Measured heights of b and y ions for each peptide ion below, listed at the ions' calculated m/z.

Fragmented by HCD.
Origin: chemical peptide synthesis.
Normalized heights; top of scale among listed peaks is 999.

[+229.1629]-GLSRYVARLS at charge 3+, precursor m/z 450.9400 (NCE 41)
1) 106.05 ; intensité 200 <y1>
2) 219.13 ; intensité 170 <y2>
3) 287.19 ; intensité 699 <b1>
4) 322.21 ; intensité 689 <b4^2>
5) 375.24 ; intensité 130 <y3>
6) 400.28 ; intensité 959 <b2>
7) 403.74 ; intensité 310 <b5^2>
8) 432.76 ; intensité 70 <y7^2>
9) 446.27 ; intensité 859 <y4>
10) 453.27 ; intensité 380 <b6^2>
11) 476.27 ; intensité 80 <y8^2>
12) 487.31 ; intensité 599 <b3>
13) 488.79 ; intensité 460 <b7^2>
14) 545.34 ; intensité 999 <y5>
15) 708.40 ; intensité 779 <y6>
16) 806.47 ; intensité 50 <b5>
17) 905.54 ; intensité 40 <b6>
18) 976.58 ; intensité 60 <b7>

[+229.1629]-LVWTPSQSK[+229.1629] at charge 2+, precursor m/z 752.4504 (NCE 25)
1) 343.25 ; intensité 599 <b1>
2) 376.28 ; intensité 90 <y1>
3) 388.23 ; intensité 30 <y5^2>
4) 438.75 ; intensité 20 <y6^2>
5) 442.32 ; intensité 839 <b2>
6) 463.31 ; intensité 120 <y2>
7) 581.33 ; intensité 20 <y8^2>
8) 591.37 ; intensité 40 <y3>
9) 628.40 ; intensité 450 <b3>
10) 678.40 ; intensité 40 <y4>
11) 729.45 ; intensité 809 <b4>
12) 775.45 ; intensité 999 <y5>
13) 876.50 ; intensité 440 <y6>
14) 913.53 ; intensité 20 <b6>
15) 1041.59 ; intensité 60 <b7>
16) 1062.58 ; intensité 639 <y7>
17) 1128.63 ; intensité 50 <b8>
18) 1161.65 ; intensité 390 <y8>

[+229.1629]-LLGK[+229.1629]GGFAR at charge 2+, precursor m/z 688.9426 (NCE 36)
1) 175.12 ; intensité 999 <y1>
2) 343.25 ; intensité 799 <b1>
3) 393.22 ; intensité 50 <y3>
4) 435.81 ; intensité 60 <b4^2>
5) 450.25 ; intensité 50 <y4>
6) 456.34 ; intensité 290 <b2>
7) 461.28 ; intensité 80 <y7^2>
8) 492.83 ; intensité 100 <b6^2>
9) 507.27 ; intensité 140 <y5>
10) 517.82 ; intensité 160 <y8^2>
11) 566.37 ; intensité 180 <b7^2>
12) 601.89 ; intensité 320 <b8^2>
13) 870.62 ; intensité 90 <b4>
14) 921.55 ; intensité 460 <y7>
15) 984.66 ; intensité 60 <b6>
16) 1034.63 ; intensité 679 <y8>
17) 1131.73 ; intensité 190 <b7>
18) 1202.77 ; intensité 639 <b8>